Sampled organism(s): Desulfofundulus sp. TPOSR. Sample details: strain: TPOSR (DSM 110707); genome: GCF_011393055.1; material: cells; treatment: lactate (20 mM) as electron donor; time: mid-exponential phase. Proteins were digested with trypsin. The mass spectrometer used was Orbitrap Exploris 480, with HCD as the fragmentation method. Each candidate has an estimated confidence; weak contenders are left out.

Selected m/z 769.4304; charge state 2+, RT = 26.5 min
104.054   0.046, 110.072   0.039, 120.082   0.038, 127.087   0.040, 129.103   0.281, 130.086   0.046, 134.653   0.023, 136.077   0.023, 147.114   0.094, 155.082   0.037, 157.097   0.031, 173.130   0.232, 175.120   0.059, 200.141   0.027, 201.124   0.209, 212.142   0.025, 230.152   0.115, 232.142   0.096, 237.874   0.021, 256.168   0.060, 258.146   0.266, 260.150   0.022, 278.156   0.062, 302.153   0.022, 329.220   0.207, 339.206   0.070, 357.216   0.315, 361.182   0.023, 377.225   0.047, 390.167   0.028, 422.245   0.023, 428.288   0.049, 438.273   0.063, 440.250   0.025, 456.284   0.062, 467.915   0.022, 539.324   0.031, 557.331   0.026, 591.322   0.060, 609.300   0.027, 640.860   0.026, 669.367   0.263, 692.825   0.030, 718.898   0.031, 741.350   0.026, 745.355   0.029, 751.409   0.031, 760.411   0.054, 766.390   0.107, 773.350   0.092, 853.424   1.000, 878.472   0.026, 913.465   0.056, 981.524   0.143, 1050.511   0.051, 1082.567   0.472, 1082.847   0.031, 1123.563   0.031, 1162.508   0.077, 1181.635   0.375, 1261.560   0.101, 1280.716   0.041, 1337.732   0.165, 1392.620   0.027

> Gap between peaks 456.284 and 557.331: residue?
Measured gap 101.047 versus residue mass 101.048: a match to threonine (T).

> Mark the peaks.
F immonium = 120.08; internal VG-CO = 129.10; internal VG = 157.10; a2 = 173.13; y1 = 175.12; b2 = 201.12; a3 = 230.15; y2 = 232.14; internal VGV = 256.17; b3 = 258.15; a4 = 329.22; b4-H2O = 339.21; b4 = 357.22; y3 = 361.18; a5 = 428.29; b5-H2O = 438.27; b5 = 456.28; b6-H2O = 539.32; b6 = 557.33; y10 2+ = 591.32; y5 = 609.30; y11 2+ = 640.86; y12 2+ = 669.37; y13 2+ = 718.90; precursor-H2O 2+ = 760.41; y7 = 853.42; y8 = 981.52; y9 = 1082.57; y10 = 1181.64; y11 = 1280.72; y12 = 1337.73

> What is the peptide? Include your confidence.
TVGVVTKPFTFEGR - very strong, 99%

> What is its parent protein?
Cell division protein FtsZ (ftsZ, A0A6N7IVS4, Desulfofundulus thermobenzoicus), residues 128 to 141; number of other genes with the same peptide: 1.

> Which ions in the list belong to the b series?
b2, b3, b4, b5 and b6.

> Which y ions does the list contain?
y1, y2, y3, y5, y7, y8, y9, y10, y11, y12 and y13.

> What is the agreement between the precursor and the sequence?
The deviation from the calculated m/z of 769.4223 is +10.5 ppm.